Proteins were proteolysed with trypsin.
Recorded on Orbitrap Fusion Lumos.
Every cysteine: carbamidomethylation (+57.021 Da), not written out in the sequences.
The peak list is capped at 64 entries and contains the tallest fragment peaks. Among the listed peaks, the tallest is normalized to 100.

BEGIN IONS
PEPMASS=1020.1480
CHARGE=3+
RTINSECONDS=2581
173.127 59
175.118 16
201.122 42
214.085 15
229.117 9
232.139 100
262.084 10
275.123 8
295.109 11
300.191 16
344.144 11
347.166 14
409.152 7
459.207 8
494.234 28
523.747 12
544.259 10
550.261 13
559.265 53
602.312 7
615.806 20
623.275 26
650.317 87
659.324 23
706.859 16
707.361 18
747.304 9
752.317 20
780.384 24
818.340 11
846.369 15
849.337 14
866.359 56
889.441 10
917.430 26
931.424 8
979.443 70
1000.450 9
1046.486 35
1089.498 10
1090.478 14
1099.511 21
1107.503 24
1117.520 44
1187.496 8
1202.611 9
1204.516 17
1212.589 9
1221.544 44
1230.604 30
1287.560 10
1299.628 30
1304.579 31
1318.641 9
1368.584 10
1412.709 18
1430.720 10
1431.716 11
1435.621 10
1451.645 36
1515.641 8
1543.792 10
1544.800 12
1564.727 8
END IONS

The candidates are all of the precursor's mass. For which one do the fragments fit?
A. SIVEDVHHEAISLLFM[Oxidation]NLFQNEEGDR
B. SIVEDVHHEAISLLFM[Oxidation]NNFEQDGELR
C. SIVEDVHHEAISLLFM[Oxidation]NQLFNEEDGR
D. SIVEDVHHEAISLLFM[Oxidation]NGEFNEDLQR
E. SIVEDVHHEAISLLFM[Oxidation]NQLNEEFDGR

E; SIVEDVHHEAISLLFM[Oxidation]NQLNEEFDGR.

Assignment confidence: confident, 99%
Marked peaks: y2 (232.139); b12-H2O(2+) (650.317); y8 (979.443); a2 (173.127); y7 (866.359); b10(2+) (559.265); b10 (1117.520); y10 (1221.544); b2 (201.122); y12-CH4SO (1451.645); b9 (1046.486); y11-CH4SO (1304.579); b12-H2O (1299.628); b11 (1230.604); y4 (494.234); y5 (623.275); y9 (1107.503); b7 (780.384); b12(2+) (659.324); b10-H2O (1099.511); b11(2+) (615.806); y6 (752.317); b13-H2O (1412.709); b13-H2O(2+) iso1 (707.361); y10-NH3 (1204.516); b13-H2O(2+) (706.859); y1 (175.118); b3 (300.191); y7-NH3 (849.337); y3 (347.166); y9-NH3 (1090.478); b10-H2O(2+) (550.261); b9(2+) (523.747); b14 iso1 (1544.800); int(VED) (344.144); b13 iso1 (1431.716); int(FM[Oxidation]) (295.109); b5 (544.259); y11 (1368.584); y9-H2O (1089.498); b13 (1430.720); int(M[Oxidation]N) (262.084); b14 (1543.792); b11-H2O (1212.589); a11 (1202.611); int(VE) (229.117); int(HH) (275.123); y12 (1515.641); y13-CH4SO (1564.727); int(FM[Oxidation]N) (409.152)